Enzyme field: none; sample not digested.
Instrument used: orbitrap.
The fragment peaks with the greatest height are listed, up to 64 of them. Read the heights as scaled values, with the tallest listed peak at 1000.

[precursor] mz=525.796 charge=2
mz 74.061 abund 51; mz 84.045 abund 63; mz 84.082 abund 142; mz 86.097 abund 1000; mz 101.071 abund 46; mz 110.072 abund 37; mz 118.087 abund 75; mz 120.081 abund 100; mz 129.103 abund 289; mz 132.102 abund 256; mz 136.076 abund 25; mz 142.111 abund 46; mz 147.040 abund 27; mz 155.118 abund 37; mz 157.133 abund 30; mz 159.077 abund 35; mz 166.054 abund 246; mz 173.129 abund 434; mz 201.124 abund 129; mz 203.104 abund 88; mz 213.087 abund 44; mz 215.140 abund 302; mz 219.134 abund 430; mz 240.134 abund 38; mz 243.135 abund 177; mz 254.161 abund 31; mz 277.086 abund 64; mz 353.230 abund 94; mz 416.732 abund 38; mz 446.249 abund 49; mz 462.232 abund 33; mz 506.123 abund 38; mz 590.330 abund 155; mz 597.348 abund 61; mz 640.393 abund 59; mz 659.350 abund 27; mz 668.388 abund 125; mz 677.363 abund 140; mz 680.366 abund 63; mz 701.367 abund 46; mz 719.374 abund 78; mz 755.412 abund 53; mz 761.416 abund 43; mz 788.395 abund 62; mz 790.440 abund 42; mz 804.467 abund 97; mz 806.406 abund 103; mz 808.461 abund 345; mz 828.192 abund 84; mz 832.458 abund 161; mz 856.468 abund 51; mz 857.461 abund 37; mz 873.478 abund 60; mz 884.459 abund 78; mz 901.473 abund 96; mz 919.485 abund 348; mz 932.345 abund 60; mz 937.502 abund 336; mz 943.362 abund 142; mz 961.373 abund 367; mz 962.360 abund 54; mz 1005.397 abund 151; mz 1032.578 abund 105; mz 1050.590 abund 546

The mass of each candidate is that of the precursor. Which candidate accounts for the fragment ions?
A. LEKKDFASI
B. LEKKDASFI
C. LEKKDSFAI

Candidate A: LEKKDFASI. Matches among the b and y ions: 10 for A, 6 for B and 6 for C.

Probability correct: 0.90
Alternatives: LEHPELLSL (prob. 0.10)
Marked peaks, taking the likeliest candidate: 84.045 imm. E-H2O | 84.082 imm. K-NH3 | 86.097 imm. L/I | 120.081 imm. F | 132.102 y1 | 159.077 int. AS | 201.124 y2-H2O | 215.140 a2 | 219.134 y2 | 243.135 b2 | 416.732 b7²⁺ | 462.232 int. KDFA | 680.366 y6 | 761.416 b6 | 804.467 a7 | 808.461 y7 | 832.458 b7 | 901.473 b8-H2O | 919.485 b8 | 937.502 y8 | 1050.590 precursor
Another precursor seems to contribute: RPVPFASEM(+15.99) [z=2] - 166.054 y1 | 254.161 b2 | 353.230 b3 | 597.348 b5 | 668.388 b6 | 884.459 b8